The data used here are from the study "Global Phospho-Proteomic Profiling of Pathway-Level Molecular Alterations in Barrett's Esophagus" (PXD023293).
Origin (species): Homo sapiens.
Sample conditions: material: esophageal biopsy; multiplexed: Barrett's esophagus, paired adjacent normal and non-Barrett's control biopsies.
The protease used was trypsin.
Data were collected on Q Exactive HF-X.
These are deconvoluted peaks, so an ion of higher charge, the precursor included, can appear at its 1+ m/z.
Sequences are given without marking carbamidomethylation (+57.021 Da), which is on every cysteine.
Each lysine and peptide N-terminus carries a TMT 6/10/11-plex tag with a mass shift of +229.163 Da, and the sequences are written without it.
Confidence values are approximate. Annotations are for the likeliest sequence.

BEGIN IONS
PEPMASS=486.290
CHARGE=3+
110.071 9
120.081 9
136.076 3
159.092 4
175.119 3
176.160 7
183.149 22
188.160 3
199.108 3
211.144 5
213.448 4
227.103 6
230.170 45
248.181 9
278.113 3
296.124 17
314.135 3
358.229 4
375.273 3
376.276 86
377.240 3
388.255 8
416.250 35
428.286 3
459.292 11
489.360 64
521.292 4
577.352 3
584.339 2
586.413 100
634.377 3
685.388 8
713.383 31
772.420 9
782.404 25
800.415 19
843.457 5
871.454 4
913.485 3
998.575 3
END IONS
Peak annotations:
y1 +K: 376.276
y2 +L: 489.360
y3 +P: 586.413
b1 +W: 416.250
b3 +AP: 584.339
b4 +E: 713.383
b5 +S: 800.415
b6 +A: 871.454
b5-H2O: 782.404
a1: 388.255
a2: 459.292
a4: 685.388
a5: 772.420
a6: 843.457
internal-PL-CO: 183.149
internal-PE-CO: 199.108
internal-PL: 211.144
internal-PE: 227.103
internal-PES-H2O: 296.124
internal-PES: 314.135
Imm-W: 159.092
intact tag: 230.170
Candidates:
* WAPESAPLK: 0.99
Mods: only the fixed ones
Calculated monoisotopic mass: 1455.8491 Da
Intensity explained: 87%
Bond coverage: 7 of 8
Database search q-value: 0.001
Measured neutral mass: 1455.848 Da